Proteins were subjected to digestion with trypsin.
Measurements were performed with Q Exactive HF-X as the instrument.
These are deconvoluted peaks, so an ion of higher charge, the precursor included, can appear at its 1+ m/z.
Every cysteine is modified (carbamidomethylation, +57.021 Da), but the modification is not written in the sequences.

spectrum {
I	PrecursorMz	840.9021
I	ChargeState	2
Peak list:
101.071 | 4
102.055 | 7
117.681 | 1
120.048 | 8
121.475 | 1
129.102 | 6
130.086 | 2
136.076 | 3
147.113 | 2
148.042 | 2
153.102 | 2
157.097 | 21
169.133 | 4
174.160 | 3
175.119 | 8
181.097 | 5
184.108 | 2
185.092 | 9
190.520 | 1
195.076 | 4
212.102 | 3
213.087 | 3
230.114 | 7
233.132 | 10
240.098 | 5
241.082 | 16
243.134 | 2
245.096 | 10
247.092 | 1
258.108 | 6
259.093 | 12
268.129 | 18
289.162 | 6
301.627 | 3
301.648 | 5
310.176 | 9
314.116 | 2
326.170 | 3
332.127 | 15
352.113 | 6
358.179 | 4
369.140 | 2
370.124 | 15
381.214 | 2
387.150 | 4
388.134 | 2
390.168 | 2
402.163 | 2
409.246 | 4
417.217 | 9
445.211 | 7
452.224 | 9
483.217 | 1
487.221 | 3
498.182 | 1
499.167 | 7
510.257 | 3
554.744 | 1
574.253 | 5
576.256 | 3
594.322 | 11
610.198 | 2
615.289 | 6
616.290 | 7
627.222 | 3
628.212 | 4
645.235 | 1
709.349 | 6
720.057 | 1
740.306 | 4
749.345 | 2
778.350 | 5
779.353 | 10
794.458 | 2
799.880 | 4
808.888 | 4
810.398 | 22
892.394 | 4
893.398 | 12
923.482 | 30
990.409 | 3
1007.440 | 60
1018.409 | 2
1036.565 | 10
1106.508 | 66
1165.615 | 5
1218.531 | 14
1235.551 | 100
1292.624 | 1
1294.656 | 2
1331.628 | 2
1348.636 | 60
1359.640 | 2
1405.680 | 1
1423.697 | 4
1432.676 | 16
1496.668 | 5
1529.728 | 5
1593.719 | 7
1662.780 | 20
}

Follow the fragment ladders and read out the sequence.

Precursor m/z = 840.9021, charge = 2+, neutral mass = 1679.790 Da.

Take water plus a proton (19.018) as the start and read the y series from the C-terminus:
y1 147.113: +128.095 = K
y2 310.176: +163.063 = Y
y3 409.246: +99.070 = V
y5 594.322: +185.076 = tentatively A + N, or G + Q, order unknown
y6 709.349: +115.027 = D
y7 810.398: +101.049 = T
y8 923.482: +113.084 = L/I
y9 1036.565: +113.083 = L/I
y10 1165.615: +129.050 = E
y11 1294.656: +129.041 = E
y12 1423.697: +129.041 = E
MH+ exceeds the last y ion by 257.10, corresponding to tentatively A + W, or C(+57.02) + P, or E + Q, order unknown

Start at 1.007 (a proton) and follow the b series from the N-terminus:
b2 258.108: +257.101 = tentatively A + W, or C(+57.02) + P, or E + Q, order unknown
b3 387.150: +129.042 = E
b5 645.235: +258.085 = tentatively E + E

These steps get as far as (257.101 Da)EEELLTD(185.076 Da)VYK, leaving the gaps open. L = Leu or Ile.

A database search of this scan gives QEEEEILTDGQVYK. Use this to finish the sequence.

257.101: QE, 257.101 by calculation
185.076: GQ, 185.080 by calculation
Peptide mass: 1679.789 Da (calculated).

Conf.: almost certain
Interpreted peaks:
| m/z | ion |
|---|---|
| 923.482 | y8+ |
| 810.398 | y7+ |
| 241.082 | b2-NH3+ |
| 370.124 | b3-NH3+ |
| 594.322 | y5+ |
| 1036.565 | y9+ |
| 310.176 | y2+ |
| 499.167 | b4-NH3+ |
| 230.114 | a2+ |
| 102.055 | immonium E |
| 129.102 | y1-H2O+ |
| 258.108 | b2+ |
| 709.349 | y6+ |
| 1165.615 | y10+ |
| 240.098 | b2-H2O+ |
| 409.246 | y3+ |
| 101.071 | a1+ |
| 628.212 | b5-NH3+ |
| 1423.697 | y12+ |
| 740.306 | b6-H2O+ |
| 387.150 | b3+ |
| 136.076 | immonium Y |
| 627.222 | b5-H2O+ |
| 147.113 | y1+ |
| 369.140 | b3-H2O+ |
| 130.086 | y1-NH3+ |
| 402.163 | internal TDGQ |
| 388.134 | internal EEE |
| 1294.656 | y11+ |
| 645.235 | b5+ |
| 1405.680 | y12-H2O+ |
| 498.182 | b4-H2O+ |